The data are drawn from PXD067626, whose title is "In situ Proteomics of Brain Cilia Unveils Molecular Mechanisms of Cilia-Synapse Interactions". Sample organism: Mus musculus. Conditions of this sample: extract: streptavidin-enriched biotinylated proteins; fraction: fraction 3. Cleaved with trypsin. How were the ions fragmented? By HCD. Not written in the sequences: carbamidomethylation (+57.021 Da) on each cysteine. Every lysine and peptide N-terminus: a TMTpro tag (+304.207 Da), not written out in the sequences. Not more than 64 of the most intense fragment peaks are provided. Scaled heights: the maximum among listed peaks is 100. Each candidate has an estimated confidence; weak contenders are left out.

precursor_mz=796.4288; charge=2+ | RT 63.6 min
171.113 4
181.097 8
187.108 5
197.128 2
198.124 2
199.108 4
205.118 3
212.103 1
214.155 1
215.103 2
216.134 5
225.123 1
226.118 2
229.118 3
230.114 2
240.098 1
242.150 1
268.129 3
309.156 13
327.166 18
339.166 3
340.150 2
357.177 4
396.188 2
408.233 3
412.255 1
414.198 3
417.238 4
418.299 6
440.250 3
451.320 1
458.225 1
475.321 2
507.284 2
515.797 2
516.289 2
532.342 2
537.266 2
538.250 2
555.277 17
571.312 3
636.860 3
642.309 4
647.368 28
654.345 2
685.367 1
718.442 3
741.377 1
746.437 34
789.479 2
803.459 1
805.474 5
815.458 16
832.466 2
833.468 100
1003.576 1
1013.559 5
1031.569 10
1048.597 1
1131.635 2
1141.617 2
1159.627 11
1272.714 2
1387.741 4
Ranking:
#1 LGGDVSPTQIDVS (almost certain, 99%)
PTMs: only the fixed ones
Theoretical neutral mass: 1590.8426 Da
Intensity explained: 84%
Bonds covered: 10 of 12
Fragment matches: 205.118 -> y2 +VS, 418.299 -> b1 +L, 475.321 -> b2 +G, 532.342 -> b3 +G, 647.368 -> b4 +D, 746.437 -> b5 +V, 833.468 -> b6 +S, 1031.569 -> b8 +PT, 1159.627 -> b9 +Q, 1272.714 -> b10 +I, 1387.741 -> b11 +D, 187.108 -> y2-H2O, 741.377 -> y7-H2O, 815.458 -> b6-H2O, 1013.559 -> b8-H2O, 1141.617 -> b9-H2O, 718.442 -> a5, 805.474 -> a6, 1003.576 -> a8, 1131.635 -> a9, 171.113 -> int PT-CO, 181.097 -> int PT-H2O, 199.108 -> int PT, 212.103 -> int TQ-H2O, 214.155 -> int QI-CO, 215.103 -> int DV, 229.118 -> int ID, 230.114 -> int TQ, 242.150 -> int QI, 309.156 -> int PTQ-H2O, 327.166 -> int PTQ, 357.177 -> int QID, 414.198 -> int SPTQ, 440.250 -> int PTQI, 458.225 -> int TQID, 555.277 -> int PTQID, 654.345 -> int PTQIDV